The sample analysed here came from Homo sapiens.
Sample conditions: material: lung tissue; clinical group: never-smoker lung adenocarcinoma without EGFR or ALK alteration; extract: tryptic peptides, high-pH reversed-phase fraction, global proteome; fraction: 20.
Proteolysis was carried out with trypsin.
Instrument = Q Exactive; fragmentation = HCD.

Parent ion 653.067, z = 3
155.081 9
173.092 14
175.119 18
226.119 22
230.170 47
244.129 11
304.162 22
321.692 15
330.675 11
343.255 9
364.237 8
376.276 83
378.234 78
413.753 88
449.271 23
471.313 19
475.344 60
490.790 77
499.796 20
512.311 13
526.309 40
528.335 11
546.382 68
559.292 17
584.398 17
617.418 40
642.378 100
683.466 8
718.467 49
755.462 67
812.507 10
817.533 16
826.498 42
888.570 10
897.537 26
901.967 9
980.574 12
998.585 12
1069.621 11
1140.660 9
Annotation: [(376.276, "y1 +K(tmt)"), (475.344, "y2 +V"), (546.382, "y3 +A"), (617.418, "y4 +A"), (718.467, "y5 +T"), (817.533, "y6 +V"), (888.570, "y7 +A"), (528.335, "b3 +(tmt)-QGL"), (642.378, "b4 +N"), (755.462, "b5 +L"), (826.498, "b6 +A"), (897.537, "b7 +A"), (998.585, "b8 +T"), (1069.621, "b9 +A"), (1140.660, "b10 +A"), (980.574, "b8-H2O"), (155.081, "internal AT-H2O"), (173.092, "internal AT"), (226.119, "internal AAT-H2O"), (244.129, "internal AAT"), (230.170, "intact tag")]
Putative peptide: (tmt)-QGLNLAATAAVTAAVK(tmt) (98%)
Theoretical neutral mass: 1956.1774 Da | Protein's organism: Homo sapiens | Neutral mass: 1956.179 Da | Order not fixed by the main ion series: Q1-L3